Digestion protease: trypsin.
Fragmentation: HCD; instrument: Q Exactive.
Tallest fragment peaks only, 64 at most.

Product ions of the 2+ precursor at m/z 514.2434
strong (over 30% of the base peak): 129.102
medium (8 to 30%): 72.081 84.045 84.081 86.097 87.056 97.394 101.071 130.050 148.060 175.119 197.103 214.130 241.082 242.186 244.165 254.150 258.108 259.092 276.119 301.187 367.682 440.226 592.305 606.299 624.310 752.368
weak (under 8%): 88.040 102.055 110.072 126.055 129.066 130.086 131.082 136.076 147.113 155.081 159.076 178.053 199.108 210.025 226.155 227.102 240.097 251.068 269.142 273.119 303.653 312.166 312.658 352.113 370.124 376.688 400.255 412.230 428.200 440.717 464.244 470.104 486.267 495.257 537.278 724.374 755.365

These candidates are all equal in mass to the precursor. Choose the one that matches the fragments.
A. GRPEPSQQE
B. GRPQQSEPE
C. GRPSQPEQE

A, peptide GRPEPSQQE. b and y ions with a match: 11 for A, 3 for B and 7 for C.

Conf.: secure
Peak annotations: 84.045 [imm E-H2O], 101.071 [imm Q], 102.055 [imm E], 130.050 [y1-H2O], 148.060 [y1], 197.103 [b2-NH3], 214.130 [b2], 258.108 [y2-H2O], 259.092 [y2-NH3], 269.142 [b5++], 276.119 [y2], 303.653 [b6-H2O++], 312.658 [b6++], 367.682 [b7-H2O++], 376.688 [b7++], 412.230 [a4], 440.226 [b4], 440.717 [b8++], 537.278 [b5], 606.299 [b6-H2O], 624.310 [b6], 724.374 [a7], 752.368 [b7]